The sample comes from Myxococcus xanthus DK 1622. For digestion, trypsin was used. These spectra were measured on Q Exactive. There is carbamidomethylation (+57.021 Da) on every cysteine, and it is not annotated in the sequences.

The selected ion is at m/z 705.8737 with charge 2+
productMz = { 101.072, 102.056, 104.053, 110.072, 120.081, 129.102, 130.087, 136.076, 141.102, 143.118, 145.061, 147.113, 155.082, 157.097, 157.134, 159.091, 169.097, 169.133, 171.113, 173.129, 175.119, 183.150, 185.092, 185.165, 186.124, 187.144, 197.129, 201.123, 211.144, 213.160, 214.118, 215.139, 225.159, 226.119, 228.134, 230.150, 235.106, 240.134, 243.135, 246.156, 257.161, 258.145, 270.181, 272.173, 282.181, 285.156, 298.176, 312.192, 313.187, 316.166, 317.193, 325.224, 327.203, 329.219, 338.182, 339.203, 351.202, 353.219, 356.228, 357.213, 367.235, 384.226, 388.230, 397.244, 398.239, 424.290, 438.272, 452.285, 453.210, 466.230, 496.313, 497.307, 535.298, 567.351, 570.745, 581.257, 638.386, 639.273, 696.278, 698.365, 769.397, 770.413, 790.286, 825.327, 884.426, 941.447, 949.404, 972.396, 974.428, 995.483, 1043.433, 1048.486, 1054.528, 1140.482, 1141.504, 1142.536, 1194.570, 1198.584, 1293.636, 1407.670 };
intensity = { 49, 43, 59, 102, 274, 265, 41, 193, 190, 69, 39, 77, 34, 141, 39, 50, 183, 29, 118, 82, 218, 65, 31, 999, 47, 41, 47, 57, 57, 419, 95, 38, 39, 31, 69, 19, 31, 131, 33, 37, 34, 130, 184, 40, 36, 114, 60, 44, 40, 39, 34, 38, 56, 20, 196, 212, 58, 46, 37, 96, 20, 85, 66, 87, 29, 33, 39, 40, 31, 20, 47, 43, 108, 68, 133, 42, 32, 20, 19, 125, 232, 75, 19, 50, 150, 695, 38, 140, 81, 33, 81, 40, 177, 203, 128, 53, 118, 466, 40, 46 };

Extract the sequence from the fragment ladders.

With m/z 705.8737 and charge 2+, the precursor has a neutral mass of 1409.733 Da.

Stepping through the y ions from the C-terminus, beginning from water plus a proton (19.018):
y1 175.119: +156.101 = R
y2 246.156: +71.037 = A
y3 317.193: +71.037 = A
y4 388.230: +71.037 = A
y5 535.298: +147.068 = F
y6 698.365: +163.067 = Y
y7 769.397: +71.032 = A
y8 884.426: +115.029 = D
y9 941.447: +57.021 = G
y10 1054.528: +113.081 = L/I
y12 1198.584: +144.056 = maybe G + S; order not shown
Beyond the last y ion, up to the whole peptide (MH+): 212.16 = maybe L/I + V; order not shown

b series, N-terminal residue first, counted from a proton (1.007):
b2 213.160: +212.153 = maybe L/I + V; order not shown
b3 270.181: +57.021 = G
b4 357.213: +87.032 = S

Partial sequence: [212.153]GSLGDAYFAAAR. Any L could be I.

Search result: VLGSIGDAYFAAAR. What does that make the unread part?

212.153 = VL (calculated 212.152)
Whole peptide: calculated 1409.730 Da, measured 1409.733.

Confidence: secure, 99%
What each peak is:
120.081 → F immonium
136.076 → Y immonium
143.118 → internal LG-CO
145.061 → internal GS
171.113 → internal LG
173.129 → internal SI-CO
175.119 → y1
185.165 → a2
201.123 → internal SI
213.160 → b2
214.118 → internal AAA
235.106 → internal AY
240.134 → internal LGS-H2O
246.156 → y2
258.145 → internal LGS
270.181 → b3
317.193 → y3
329.219 → a4
339.203 → b4-H2O
357.213 → b4
388.230 → y4
452.285 → b5-H2O
453.210 → internal AYFA
535.298 → y5
698.365 → y6
769.397 → y7
884.426 → y8
941.447 → y9
1054.528 → y10
1198.584 → y12